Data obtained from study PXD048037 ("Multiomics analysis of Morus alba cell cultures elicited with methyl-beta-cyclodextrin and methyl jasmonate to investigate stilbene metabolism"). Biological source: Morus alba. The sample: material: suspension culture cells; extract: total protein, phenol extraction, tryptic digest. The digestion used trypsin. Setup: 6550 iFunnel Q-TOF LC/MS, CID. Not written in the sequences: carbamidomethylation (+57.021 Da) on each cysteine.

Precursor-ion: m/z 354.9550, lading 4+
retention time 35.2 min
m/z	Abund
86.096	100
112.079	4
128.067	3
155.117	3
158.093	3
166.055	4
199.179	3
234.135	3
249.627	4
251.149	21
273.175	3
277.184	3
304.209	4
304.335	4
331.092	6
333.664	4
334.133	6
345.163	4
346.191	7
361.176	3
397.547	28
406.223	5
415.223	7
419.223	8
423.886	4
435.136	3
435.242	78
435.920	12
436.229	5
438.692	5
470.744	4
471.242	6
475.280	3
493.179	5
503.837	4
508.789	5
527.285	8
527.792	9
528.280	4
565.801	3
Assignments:
86.096  imm L/I
435.242  y10+++
397.547  y9+++
251.149  LH internal
527.792  y8++ isotope
527.285  y8++
406.223  y6++
470.744  y7++
199.179  a2
158.093  y1-NH3
277.184  y4++
Proposed peptide: LLHLEEELHKR (confident)
PTMs: none | Molecular formula: C63H105N19O18 | Calculated mass: 1415.7885 Da | Precursor error: +1.7 ppm | Cleavages seen: 6 of 10 | Observed mass: 1415.791 Da